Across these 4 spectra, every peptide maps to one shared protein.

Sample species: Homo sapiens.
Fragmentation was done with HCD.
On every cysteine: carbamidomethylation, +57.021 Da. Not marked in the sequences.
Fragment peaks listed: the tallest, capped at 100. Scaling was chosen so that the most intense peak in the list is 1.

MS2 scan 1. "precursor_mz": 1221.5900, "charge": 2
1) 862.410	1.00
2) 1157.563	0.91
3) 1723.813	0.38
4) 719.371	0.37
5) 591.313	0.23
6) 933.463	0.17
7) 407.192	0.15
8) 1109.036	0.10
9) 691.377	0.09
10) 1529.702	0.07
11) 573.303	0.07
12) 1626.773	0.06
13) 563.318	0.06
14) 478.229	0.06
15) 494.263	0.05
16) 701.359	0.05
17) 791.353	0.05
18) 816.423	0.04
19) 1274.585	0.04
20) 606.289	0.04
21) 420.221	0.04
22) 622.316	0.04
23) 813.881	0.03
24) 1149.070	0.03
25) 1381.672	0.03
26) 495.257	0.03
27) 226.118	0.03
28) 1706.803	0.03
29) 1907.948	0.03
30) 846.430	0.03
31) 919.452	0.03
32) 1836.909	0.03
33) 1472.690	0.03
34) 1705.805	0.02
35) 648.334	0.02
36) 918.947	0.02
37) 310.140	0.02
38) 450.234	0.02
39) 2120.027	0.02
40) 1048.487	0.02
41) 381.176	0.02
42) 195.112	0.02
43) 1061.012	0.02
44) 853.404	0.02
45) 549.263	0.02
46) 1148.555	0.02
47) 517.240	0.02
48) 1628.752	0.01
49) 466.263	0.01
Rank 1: GAPPPDALPPGPTPEDSPSLETGSR, 0.99
Peak annotations: 195.112 = int PP, 226.118 = b(3)+, 310.140 = int PPD, 381.176 = int PPDA, 407.192 = int PPPD, 420.221 = b(5)+, 450.234 = int PPGPT, 478.229 = int PPPDA, 494.263 = int PPDAL, 517.240 = b(6)-H2O+, 549.263 = y(5)+, 591.313 = int PPPDAL, 606.289 = b(7)+, 691.377 = a(8)+, 701.359 = b(8)-H2O+, 719.371 = b(8)+, 813.881 = y(16)++, 816.423 = b(9)+, 846.430 = y(8)+, 853.404 = y(17)-H2O++, 862.410 = y(17)++, 918.947 = y(18)++, 919.452 = y(18)++ iso1, 933.463 = y(9)+, 1048.487 = y(10)+, 1109.036 = y(22)++, 1148.555 = y(23)-H2O++, 1157.563 = y(23)++, 1274.585 = y(12)+, 1472.690 = y(14)+, 1529.702 = y(15)+, 1626.773 = y(16)+, 1705.805 = y(17)-H2O+, 1706.803 = y(17)-NH3+, 1723.813 = y(17)+, 1836.909 = y(18)+, 1907.948 = y(19)+, 2120.027 = y(21)+

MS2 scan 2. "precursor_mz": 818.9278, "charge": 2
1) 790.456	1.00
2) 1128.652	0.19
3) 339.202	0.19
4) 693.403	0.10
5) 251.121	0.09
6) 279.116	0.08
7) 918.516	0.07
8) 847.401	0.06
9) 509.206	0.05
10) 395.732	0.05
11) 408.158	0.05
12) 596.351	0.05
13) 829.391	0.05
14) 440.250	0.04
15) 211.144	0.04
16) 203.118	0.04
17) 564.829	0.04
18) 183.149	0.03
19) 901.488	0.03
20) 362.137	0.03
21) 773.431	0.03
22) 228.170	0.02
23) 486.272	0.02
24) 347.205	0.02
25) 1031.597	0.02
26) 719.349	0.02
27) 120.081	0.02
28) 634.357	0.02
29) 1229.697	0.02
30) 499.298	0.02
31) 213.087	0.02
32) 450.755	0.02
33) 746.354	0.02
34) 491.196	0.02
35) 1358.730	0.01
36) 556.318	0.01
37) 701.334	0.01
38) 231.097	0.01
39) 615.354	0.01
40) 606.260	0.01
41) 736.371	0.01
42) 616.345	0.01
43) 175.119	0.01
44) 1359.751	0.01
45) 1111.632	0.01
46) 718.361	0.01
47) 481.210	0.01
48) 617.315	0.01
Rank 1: FMETPLQPPPPVQR, 0.99
Peak annotations: 120.081 = imm(F), 175.119 = y(1)+, 183.149 = int PL-CO, 211.144 = int PL, 213.087 = int ET-H2O, 231.097 = int ET, 251.121 = a(2)+, 279.116 = b(2)+, 339.202 = int PLQ, 362.137 = int MET, 395.732 = y(7)++, 408.158 = b(3)+, 440.250 = int TPLQ, 481.210 = a(4)+, 491.196 = b(4)-H2O+, 499.298 = y(4)+, 509.206 = b(4)+, 556.318 = y(10)-NH3++, 564.829 = y(10)++, 596.351 = y(5)+, 606.260 = b(5)+, 615.354 = y(11)++, 616.345 = int PPPPVQ, 693.403 = y(6)+, 701.334 = b(6)-H2O+, 719.349 = b(6)+, 773.431 = y(7)-NH3+, 790.456 = y(7)+, 829.391 = b(7)-H2O+, 847.401 = b(7)+, 901.488 = y(8)-NH3+, 918.516 = y(8)+, 1031.597 = y(9)+, 1111.632 = y(10)-NH3+, 1128.652 = y(10)+, 1229.697 = y(11)+, 1358.730 = y(12)+

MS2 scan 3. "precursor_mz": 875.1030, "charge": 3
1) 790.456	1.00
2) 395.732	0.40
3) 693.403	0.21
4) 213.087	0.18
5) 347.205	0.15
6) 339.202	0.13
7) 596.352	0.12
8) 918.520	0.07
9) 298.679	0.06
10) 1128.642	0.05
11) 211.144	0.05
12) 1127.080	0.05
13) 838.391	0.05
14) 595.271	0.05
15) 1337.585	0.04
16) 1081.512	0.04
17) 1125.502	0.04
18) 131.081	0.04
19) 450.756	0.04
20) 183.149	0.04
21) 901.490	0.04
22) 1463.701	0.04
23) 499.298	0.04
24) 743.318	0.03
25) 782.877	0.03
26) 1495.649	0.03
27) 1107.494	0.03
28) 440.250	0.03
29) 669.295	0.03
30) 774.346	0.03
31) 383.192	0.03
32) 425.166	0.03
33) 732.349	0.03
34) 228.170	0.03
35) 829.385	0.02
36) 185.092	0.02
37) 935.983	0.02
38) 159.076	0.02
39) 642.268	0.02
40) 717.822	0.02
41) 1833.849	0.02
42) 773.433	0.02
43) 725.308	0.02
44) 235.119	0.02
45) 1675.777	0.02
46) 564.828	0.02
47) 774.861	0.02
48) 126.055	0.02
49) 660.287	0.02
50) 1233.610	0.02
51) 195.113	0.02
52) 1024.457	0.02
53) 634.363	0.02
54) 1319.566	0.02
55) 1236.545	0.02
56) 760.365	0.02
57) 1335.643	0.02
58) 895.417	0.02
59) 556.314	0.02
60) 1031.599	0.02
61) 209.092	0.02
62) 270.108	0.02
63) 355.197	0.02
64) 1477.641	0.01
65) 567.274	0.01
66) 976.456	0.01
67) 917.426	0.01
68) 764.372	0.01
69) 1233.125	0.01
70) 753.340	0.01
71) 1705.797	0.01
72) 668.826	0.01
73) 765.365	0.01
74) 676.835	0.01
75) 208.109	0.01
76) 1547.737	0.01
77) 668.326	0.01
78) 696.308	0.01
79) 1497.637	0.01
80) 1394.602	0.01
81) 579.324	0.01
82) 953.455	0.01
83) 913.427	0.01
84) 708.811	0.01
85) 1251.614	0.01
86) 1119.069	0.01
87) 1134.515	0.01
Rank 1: SAPDPDGLPHFMETPLQPPPPVQR, 0.99
Peak annotations: 131.081 = a(2)+, 159.076 = b(2)+, 183.149 = int LP-CO, 185.092 = int PD-CO, 195.113 = int PP, 211.144 = int LP, 213.087 = int PD, 235.119 = int PH, 270.108 = int PDG, 298.679 = y(5)++, 339.202 = int PLQ, 347.205 = y(6)++, 383.192 = int PDGL, 395.732 = y(7)++, 425.166 = int PDPD, 440.250 = int TPLQ, 499.298 = y(4)+, 556.314 = y(10)-NH3++, 564.828 = y(10)++, 579.324 = y(5)-NH3+, 595.271 = int PDPDGL, 596.352 = y(5)+, 642.268 = int PHFME, 693.403 = y(6)+, 743.318 = int PHFMET, 753.340 = b(8)+, 773.433 = y(7)-NH3+, 790.456 = y(7)+, 901.490 = y(8)-NH3+, 917.426 = b(17)++, 918.520 = y(8)+, 935.983 = y(16)++, 1031.599 = y(9)+, 1127.080 = y(20)++, 1128.642 = y(10)+, 1134.515 = b(11)+, 1233.125 = y(22)++, 1394.602 = b(13)+, 1477.641 = b(14)-H2O+, 1495.649 = b(14)+, 1705.797 = b(16)+, 1833.849 = b(17)+

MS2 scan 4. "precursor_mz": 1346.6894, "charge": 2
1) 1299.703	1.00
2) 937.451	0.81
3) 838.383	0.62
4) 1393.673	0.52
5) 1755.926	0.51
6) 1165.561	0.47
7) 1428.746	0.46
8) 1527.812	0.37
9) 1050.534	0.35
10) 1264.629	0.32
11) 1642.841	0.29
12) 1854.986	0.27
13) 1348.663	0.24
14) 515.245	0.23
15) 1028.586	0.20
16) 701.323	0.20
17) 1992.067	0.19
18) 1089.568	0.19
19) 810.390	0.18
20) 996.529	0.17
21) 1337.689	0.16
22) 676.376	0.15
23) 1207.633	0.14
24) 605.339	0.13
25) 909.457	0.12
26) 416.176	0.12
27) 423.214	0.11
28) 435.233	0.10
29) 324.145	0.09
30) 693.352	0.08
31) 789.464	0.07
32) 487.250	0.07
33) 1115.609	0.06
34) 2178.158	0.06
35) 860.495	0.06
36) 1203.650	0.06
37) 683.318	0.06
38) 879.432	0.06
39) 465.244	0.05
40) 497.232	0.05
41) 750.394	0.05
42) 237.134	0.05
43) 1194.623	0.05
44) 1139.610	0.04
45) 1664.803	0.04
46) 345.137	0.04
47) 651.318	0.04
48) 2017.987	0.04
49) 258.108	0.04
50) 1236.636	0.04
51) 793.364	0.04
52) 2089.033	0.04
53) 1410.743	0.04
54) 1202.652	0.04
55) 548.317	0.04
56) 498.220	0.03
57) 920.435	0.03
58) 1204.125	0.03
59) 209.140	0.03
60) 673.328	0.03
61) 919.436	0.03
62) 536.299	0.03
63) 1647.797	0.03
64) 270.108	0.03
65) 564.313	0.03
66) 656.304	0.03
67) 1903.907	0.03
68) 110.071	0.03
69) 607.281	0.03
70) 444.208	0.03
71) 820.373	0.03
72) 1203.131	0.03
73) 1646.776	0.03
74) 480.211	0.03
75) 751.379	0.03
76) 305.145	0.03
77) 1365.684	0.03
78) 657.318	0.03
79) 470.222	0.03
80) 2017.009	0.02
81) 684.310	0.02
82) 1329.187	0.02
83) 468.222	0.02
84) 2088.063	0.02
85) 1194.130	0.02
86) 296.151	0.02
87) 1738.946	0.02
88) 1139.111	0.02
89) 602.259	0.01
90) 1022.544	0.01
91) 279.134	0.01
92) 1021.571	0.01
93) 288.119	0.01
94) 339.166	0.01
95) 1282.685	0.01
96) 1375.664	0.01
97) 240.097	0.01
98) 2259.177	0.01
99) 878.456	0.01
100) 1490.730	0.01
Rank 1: ASEQVWHVLDVEPSSPAALAGLRPY, 0.99
Peak annotations: 110.071 = imm(H), 209.140 = int HV-CO, 237.134 = int HV, 240.097 = int EQ-H2O, 258.108 = int EQ, 270.108 = b(3)-H2O+, 279.134 = y(2)+, 288.119 = b(3)+, 296.151 = int WH-CO, 324.145 = int WH, 345.137 = int SEQ, 416.176 = b(4)+, 423.214 = int VWH, 435.233 = y(3)+, 444.208 = int SEQV, 465.244 = int HVLD, 487.250 = a(5)+, 497.232 = b(5)-H2O+, 498.220 = b(5)-NH3+, 515.245 = b(5)+, 536.299 = int WHVL, 548.317 = y(4)+, 605.339 = y(5)+, 673.328 = a(6)+, 676.376 = y(6)+, 683.318 = b(6)-H2O+, 701.323 = b(6)+, 789.464 = y(7)+, 810.390 = a(7)+, 820.373 = b(7)-H2O+, 838.383 = b(7)+, 860.495 = y(8)+, 909.457 = a(8)+, 919.436 = b(8)-H2O+, 920.435 = b(8)-H2O+ iso1, 937.451 = b(8)+, 996.529 = y(19)++, 1022.544 = a(9)+, 1028.586 = y(10)+, 1050.534 = b(9)+, 1089.568 = y(20)++, 1115.609 = y(11)+, 1139.111 = y(21)++, 1139.610 = y(21)++ iso1, 1165.561 = b(10)+, 1194.130 = y(22)-H2O++, 1194.623 = y(22)-NH3++, 1202.652 = y(12)+, 1203.131 = y(22)++, 1207.633 = b(23)++, 1236.636 = a(11)+, 1264.629 = b(11)+, 1282.685 = y(13)-NH3+, 1299.703 = y(13)+, 1337.689 = precursor-H2O++, 1365.684 = a(12)+, 1375.664 = b(12)-H2O+, 1393.673 = b(12)+, 1410.743 = y(14)-H2O+, 1428.746 = y(14)+, 1490.730 = b(13)+, 1527.812 = y(15)+, 1642.841 = y(16)+, 1646.776 = b(15)-H2O+, 1664.803 = b(15)+, 1755.926 = y(17)+, 1854.986 = y(18)+, 1903.907 = b(18)+, 1992.067 = y(19)+, 2017.009 = b(19)+, 2259.177 = y(21)-H2O+

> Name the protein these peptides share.
Golgi reassembly-stacking protein 1 (GORASP1, Q9BQQ3).

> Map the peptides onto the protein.
ASEQVWHVLDVEPSSPAALAGLRPY (108-132), GAPPPDALPPGPTPEDSPSLETGSR (225-249), SAPDPDGLPHFMETPLQPPPPVQR (278-301), FMETPLQPPPPVQR (288-301).

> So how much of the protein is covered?
17% of the sequence (74 out of 440 residues).